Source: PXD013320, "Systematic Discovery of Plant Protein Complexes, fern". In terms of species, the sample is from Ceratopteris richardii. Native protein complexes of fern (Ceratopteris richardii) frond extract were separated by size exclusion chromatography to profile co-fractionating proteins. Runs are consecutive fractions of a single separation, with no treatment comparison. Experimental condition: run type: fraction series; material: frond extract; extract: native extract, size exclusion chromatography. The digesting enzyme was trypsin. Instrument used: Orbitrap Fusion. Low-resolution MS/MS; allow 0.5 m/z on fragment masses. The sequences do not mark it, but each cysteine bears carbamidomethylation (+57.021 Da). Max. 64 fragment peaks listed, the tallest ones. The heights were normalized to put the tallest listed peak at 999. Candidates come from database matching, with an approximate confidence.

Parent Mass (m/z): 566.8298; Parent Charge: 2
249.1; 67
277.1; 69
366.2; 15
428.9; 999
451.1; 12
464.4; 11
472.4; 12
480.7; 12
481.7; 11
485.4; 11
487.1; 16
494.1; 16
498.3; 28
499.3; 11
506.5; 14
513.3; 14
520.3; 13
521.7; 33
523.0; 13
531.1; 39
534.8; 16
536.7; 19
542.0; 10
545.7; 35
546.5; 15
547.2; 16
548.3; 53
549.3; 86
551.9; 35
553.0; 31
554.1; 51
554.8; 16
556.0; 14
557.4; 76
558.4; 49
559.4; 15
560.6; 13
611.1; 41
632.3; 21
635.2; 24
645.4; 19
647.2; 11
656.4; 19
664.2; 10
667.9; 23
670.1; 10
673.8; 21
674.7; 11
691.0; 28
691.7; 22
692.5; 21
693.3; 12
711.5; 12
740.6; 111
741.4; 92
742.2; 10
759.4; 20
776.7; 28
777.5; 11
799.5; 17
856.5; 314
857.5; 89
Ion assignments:
498.3,y4
856.5,y7 +PNF
428.9,y7++
277.1,b2 +YL
635.2,b5 +PNF
741.4,y6-H2O
249.1,a2
499.3,y4 isotope
742.2,y6-H2O isotope
857.5,y7 isotope
First choice: YLPNFPILR (near certain)
Calculated mass: 1131.6441 Da | Mass error: +0.9 ppm | Intensity explained: 58% | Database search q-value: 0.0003 | From protein: Rieske domain-containing protein (KP509_16G079700, A0A8T2T092) | Position in protein: 286-294